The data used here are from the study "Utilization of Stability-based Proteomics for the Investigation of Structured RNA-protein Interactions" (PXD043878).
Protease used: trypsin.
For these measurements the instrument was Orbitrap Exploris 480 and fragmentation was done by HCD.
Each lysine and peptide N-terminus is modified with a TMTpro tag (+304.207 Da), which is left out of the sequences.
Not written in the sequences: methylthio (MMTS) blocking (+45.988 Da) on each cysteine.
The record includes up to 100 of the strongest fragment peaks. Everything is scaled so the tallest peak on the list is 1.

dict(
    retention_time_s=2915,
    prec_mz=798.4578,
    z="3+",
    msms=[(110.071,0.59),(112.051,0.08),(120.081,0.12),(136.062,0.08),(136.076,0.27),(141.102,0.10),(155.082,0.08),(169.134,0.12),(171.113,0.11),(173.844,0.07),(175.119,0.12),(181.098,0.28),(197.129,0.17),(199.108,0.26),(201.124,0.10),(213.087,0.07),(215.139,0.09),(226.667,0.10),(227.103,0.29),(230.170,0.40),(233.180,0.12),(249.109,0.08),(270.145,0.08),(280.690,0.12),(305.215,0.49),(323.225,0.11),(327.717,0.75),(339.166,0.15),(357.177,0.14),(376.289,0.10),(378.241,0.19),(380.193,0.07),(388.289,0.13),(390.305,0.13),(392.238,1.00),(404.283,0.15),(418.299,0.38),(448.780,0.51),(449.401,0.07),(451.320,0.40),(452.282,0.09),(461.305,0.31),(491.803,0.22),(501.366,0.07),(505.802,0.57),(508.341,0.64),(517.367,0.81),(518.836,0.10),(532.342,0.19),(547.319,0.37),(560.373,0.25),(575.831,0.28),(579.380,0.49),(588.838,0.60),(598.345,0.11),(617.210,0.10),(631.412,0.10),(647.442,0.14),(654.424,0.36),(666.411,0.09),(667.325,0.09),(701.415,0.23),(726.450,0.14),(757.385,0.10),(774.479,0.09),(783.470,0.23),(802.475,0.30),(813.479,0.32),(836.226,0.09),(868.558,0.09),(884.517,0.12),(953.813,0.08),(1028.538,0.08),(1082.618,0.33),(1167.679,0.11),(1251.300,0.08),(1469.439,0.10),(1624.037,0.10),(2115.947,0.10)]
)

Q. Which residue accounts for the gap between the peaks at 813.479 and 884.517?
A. Between the peaks lies a gap of 71.038, matching alanine (A), for which the residue mass is 71.037.

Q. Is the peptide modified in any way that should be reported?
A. No reportable modification.

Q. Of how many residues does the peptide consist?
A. 17 residues.

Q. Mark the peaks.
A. y1 = 451.320 | y2 = 508.341 | y3 = 579.380 | y4 = 726.450 | y5 = 813.479 | y6 = 884.517 | y8 = 1082.618 | b1 = 418.299 | b2 = 517.367 | b3 = 654.424 | b3++ = 327.717 | b4 = 783.470 | b4++ = 392.238 | b5++ = 448.780 | b6++ = 505.802 | b7-H2O++ = 547.319 | a1 = 390.305 | int VP-CO = 169.134 | int PT-CO = 171.113 | int PT-H2O = 181.098 | int VP = 197.129 | int PT = 199.108 | int TV = 201.124 | int PTA = 270.145 | int ELN-H2O = 339.166 | int ELN = 357.177 | int HEL = 380.193 | imm(H) = 110.071 | imm(F) = 120.081 | whole tag = 305.215

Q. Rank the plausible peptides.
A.
  IVHELNTTVPTASFAGK (very high)

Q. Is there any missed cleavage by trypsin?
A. Count: 0.

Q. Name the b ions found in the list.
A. b1, b2, b3, b4, b5 and b6.

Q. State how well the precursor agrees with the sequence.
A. Theoretical m/z = 798.4610, thus error = -4.0 ppm.

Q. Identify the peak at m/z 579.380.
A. m/z 579.380 is due to y3, that is, the last 3 residues (AGK), charge 1+.